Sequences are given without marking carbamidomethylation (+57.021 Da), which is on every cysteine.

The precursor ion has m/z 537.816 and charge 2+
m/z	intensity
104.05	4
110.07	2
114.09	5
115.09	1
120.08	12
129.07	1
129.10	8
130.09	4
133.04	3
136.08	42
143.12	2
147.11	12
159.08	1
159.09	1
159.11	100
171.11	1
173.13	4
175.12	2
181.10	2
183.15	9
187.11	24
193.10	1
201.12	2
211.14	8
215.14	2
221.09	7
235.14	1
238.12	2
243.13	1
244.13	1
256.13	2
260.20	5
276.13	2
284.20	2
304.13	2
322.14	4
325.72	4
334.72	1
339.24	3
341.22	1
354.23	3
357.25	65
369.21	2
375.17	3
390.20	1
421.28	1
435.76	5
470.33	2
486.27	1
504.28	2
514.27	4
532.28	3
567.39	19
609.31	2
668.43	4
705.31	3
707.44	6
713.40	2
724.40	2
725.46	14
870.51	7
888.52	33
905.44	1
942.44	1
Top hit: SVYGTPIPLK (0.99)
Elemental formula: C51H83N11O14 | Calculated mass: 1073.6121 Da | Explained intensity: 84% | Bonds covered: 8 of 9 | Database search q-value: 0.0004 | Source protein: Proteasome subunit alpha type (LOC116300544, A0A6P8IEI2) | Protein positions: 101-110 | Precursor neutral mass: 1073.617 Da | Stretches of unproven order: S1-V2
Assignments: 129.10 y_1-H2O; 130.09 y_1-NH3; 136.08 immonium Y; 147.11 y_1; 159.08 internal-GT; 159.11 a_2; 183.15 internal-PI-CO; 187.11 b_2; 193.10 internal-YG-CO; 211.14 internal-PI; 221.09 internal-YG; 238.12 internal-GTP-H2O; 256.13 internal-GTP; 260.20 y_2; 284.20 y_5++; 304.13 internal-YGT-H2O; 322.14 internal-YGT; 325.72 y_6-H2O++; 334.72 y_6++; 339.24 y_3-H2O; 354.23 y_7-H2O++; 357.25 y_3; 369.21 internal-GTPI; 421.28 internal-PIPL; 435.76 y_8-H2O++; 470.33 y_4; 567.39 y_5; 668.43 y_6; 707.44 y_7-H2O; 725.46 y_7; 870.51 y_8-H2O; 888.52 y_8

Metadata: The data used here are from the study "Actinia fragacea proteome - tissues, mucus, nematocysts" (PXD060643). Sample origin: Actinia fragacea. Recorded for this sample: extract: SDT buffer protein extract, trypsin digest. Protein cleavage by trypsin. Acquisition: HCD on Q Exactive HF.